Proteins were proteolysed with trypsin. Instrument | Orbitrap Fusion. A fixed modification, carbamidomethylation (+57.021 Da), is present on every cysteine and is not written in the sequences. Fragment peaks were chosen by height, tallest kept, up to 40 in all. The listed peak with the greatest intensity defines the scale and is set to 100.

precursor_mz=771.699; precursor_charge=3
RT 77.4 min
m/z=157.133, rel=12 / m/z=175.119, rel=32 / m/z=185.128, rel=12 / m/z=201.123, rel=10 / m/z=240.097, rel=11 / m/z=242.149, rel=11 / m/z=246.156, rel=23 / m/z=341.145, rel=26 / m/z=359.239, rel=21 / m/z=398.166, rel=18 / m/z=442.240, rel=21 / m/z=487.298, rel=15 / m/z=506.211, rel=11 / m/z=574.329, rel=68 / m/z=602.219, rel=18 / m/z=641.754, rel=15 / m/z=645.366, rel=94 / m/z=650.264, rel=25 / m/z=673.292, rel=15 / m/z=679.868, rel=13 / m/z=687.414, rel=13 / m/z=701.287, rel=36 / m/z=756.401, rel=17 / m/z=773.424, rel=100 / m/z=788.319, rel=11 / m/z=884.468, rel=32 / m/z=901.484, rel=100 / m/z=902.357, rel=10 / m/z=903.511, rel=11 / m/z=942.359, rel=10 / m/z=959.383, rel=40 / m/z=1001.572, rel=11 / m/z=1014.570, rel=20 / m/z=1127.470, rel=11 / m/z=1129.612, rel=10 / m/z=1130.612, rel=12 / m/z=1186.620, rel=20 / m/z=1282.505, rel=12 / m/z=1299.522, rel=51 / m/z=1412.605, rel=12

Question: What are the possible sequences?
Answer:
* YGEDHVSNGPAGDIQQASQLAR [0.99]

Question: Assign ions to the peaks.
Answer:
- y1+, 175.119
- y2+, 246.156
- y3+, 359.239
- y4+, 487.298
- y5+, 574.329
- y6+, 645.366
- y7+, 773.424
- y8+, 901.484
- y9+, 1014.570
- y11+, 1186.620
- b5+, 602.219
- b6+, 701.287
- b7+, 788.319
- b8+, 902.357
- b9+, 959.383
- b11+, 1127.470
- b13+, 1299.522
- b13++, 650.264
- b14+, 1412.605
- y7-NH3+, 756.401
- y8-H2O++, 442.240
- b9-NH3+, 942.359
- b13-NH3+, 1282.505
- b13-NH3++, 641.754
- a6+, 673.292
- int(LA-CO), 157.133
- int(LA), 185.128
- int(IQ), 242.149
- int(PAGD), 341.145

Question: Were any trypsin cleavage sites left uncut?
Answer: No missed sites.

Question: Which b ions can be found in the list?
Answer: b5, b6, b7, b8, b9, b11, b13 and b14.

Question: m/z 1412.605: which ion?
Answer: The identity of the m/z 1412.605 peak is b14+: the first 14 residues (YGEDHVSNGPAGDI), charge 1+.